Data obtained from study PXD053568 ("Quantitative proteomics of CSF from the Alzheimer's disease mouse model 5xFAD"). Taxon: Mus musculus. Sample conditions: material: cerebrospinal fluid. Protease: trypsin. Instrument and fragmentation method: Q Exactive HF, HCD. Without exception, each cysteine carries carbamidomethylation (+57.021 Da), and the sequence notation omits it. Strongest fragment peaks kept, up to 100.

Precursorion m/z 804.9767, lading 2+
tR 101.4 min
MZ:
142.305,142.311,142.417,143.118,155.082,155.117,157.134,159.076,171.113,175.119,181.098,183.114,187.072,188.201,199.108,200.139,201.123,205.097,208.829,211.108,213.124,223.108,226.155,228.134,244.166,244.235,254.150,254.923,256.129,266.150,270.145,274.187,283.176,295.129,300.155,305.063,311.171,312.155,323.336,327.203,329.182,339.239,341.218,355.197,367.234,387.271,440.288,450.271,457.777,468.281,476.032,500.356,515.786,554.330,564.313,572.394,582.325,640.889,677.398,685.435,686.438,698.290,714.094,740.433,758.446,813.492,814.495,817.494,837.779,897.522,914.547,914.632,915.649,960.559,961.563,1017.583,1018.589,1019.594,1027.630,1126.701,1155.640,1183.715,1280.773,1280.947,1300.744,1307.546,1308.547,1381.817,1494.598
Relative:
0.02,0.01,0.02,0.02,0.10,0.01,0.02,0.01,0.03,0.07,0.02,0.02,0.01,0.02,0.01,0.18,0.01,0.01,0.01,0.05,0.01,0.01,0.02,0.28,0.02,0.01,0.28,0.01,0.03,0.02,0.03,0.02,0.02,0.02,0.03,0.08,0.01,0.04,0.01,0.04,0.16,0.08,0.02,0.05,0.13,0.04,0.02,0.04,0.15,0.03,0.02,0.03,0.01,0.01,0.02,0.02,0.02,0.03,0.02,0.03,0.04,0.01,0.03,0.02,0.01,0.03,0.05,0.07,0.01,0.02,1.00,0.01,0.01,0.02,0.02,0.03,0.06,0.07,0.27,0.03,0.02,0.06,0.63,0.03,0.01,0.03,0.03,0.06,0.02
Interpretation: NITPGVLPPAYIVVR
Assignment confidence: 99%
Molecular formula: C76H125N19O19
Bonds covered: 10 of 14
From protein: Glucosaminyl (N-acetyl) transferase 2 (I blood group) (Gcnt2, Q7TPQ8)
Residues: 212-226
Taxon: Mus musculus
Precursor neutral mass: 1607.939 Da
Peak annotations: 155.082 is internal-PG, 171.113 is internal-TP-CO, 175.119 is y1, 181.098 is internal-TP-H2O, 199.108 is internal-TP, 200.139 is a2, 211.108 is b2-NH3, 228.134 is b2, 254.150 is internal-PGV, 256.129 is internal-TPG, 266.150 is internal-PPA, 274.187 is y2, 311.171 is b3-H2O, 312.155 is b3-NH3, 329.182 is b3, 355.197 is internal-TPGV, 367.234 is internal-PGVL, 457.777 is y8++, 554.330 is a6, 564.313 is b6-H2O, 582.325 is b6, 640.889 is y12++, 677.398 is b7-H2O, 817.494 is y7, 897.522 is y8-NH3, 914.547 is y8, 960.559 is b10, 1027.630 is y9, 1126.701 is y10, 1183.715 is y11, 1280.773 is y12, 1381.817 is y13